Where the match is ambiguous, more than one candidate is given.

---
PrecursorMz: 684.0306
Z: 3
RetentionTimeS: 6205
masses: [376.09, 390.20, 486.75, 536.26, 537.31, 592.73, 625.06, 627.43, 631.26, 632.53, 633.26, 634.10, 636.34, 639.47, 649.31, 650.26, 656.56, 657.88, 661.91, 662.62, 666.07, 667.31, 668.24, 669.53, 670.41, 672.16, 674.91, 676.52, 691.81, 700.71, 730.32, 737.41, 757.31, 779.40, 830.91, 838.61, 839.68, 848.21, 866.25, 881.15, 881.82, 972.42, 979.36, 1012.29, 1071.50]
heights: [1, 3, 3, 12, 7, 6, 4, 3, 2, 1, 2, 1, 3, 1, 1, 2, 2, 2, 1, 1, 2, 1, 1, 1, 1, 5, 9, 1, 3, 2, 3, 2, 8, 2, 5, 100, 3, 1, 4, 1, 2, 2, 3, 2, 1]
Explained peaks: 390.20: y3 +TNR | 779.40: y6 +ELF | 866.25: y7 +S | 979.36: y8 +L | 730.32: b5 | 486.75: b8²⁺ +GGQ | 536.26: b9²⁺ +V | 592.73: b10²⁺ +L | 636.34: b11²⁺ +S | 700.71: b12²⁺ +E | 757.31: b13²⁺ +L | 830.91: b14²⁺ +F | 633.26: y5-NH3 | 627.43: b11-H2O²⁺ | 691.81: b12-H2O²⁺ | 634.10: y5-NH3 13C
Candidate sequences:
1. [TMT6plex]-SQDAVGGQVLSELFTNR, 90%
Calculated mass: 2049.0694 Da
Error: +0.3 ppm
Matched intensity: 29%
Protein: Carboxylesterase 1D (Ces1d, Q8VCT4)
Location: 88-104
Species: Mus musculus
Precursor neutral mass: 2049.070 Da
Termini: one end was not made by the enzyme
Order taken from the database: S1-V5, G6-Q8, T15-R17

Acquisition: The sample was sourced from Mus musculus. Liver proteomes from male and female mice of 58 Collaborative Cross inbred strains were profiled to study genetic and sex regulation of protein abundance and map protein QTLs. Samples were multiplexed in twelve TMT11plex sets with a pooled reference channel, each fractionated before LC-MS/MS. Conditions of this sample: material: liver; strain: Collaborative Cross inbred strains (mixed); mixed: 10 Collaborative Cross mice of both sexes plus pooled reference channel. Protease for the digest: trypsin. Fragmentation was carried out by CID, with Orbitrap Fusion Lumos as the instrument. Fragments were measured at unit resolution, so match them within 0.5 m/z.